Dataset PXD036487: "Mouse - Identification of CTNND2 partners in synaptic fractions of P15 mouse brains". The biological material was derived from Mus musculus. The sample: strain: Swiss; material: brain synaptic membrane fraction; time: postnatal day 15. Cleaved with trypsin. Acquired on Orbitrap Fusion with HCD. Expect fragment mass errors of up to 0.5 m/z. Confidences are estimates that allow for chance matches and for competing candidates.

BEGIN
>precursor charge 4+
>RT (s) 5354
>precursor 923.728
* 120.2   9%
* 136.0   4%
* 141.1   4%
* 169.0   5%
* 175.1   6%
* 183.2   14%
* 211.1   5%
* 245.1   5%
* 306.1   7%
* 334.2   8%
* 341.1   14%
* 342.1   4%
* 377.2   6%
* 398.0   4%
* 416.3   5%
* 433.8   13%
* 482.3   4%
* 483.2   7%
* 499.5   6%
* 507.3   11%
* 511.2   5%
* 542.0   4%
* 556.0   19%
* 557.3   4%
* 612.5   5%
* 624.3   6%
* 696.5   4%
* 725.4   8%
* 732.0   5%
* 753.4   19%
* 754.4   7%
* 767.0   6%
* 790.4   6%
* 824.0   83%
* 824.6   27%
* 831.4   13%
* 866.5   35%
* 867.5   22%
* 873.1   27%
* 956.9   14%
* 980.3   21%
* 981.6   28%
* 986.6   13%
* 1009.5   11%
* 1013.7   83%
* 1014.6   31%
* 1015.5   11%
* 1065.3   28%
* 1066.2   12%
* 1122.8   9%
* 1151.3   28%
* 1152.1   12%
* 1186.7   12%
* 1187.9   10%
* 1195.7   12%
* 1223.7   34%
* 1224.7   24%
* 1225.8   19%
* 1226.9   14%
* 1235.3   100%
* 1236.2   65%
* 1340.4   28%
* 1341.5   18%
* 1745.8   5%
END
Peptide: ERPISLGIFPLPAGDGLLTPDTQKGGETPGSEQWK
Posterior probability: 0.99
Molecular formula: C165H259N43O53
Explained intensity: 62%
Backbone bonds with an ion: 13 of 34
Order taken from the database: E1-G7, G14-D15, G16-L17, L18-T19, T22-T28, P29-K35
Peak identities: 831.4 (y7), 416.3 (y7(2+)), 767.0 (y14(2+)), 824.6 (y15(2+)), 873.1 (y16(2+)), 980.3 (y18(2+)), 1065.3 (y20(2+)), 1151.3 (y22(2+)), 1186.7 (y23(2+)), 1235.3 (y24(2+)), 824.0 (y24(3+)), 1340.4 (y26(2+)), 753.4 (b7), 377.2 (b7(2+)), 866.5 (b8), 433.8 (b8(2+)), 1013.7 (b9), 507.3 (b9(2+)), 556.0 (b10(2+)), 1223.7 (b11), 612.5 (b11(2+)), 120.2 (imm. F), 754.4 (b7 13C), 1014.6 (b9 13C), 1224.7 (b11 13C)